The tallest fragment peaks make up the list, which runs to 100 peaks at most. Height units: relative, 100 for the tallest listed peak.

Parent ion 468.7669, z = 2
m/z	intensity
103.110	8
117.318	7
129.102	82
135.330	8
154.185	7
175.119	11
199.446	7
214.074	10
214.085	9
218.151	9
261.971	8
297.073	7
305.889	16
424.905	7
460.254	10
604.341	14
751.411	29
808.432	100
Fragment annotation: {"175.119": "y1", "604.341": "y5", "751.411": "y6", "808.432": "y7", "460.254": "precursor-NH3++"}
Putative peptide: KGFTSLQR
Assignment confidence: very high
PTMs: none
Molecular formula: C41H69N13O12
Theoretical neutral mass: 935.5189 Da
Explained intensity: 47%
Bond coverage: 4 of 7
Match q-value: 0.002
Protein match: SLIT and NTRK-like protein 1 (SLITRK1, Q96PX8)
Protein positions: 45-52
Species: Homo sapiens
Precursor neutral mass: 935.519 Da
Residues whose order the peaks leave open: T4-Q7

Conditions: Derived from Homo sapiens. Sample conditions: material: cerebrospinal fluid. Protease for the digest: trypsin. Which instrument? Q Exactive HF.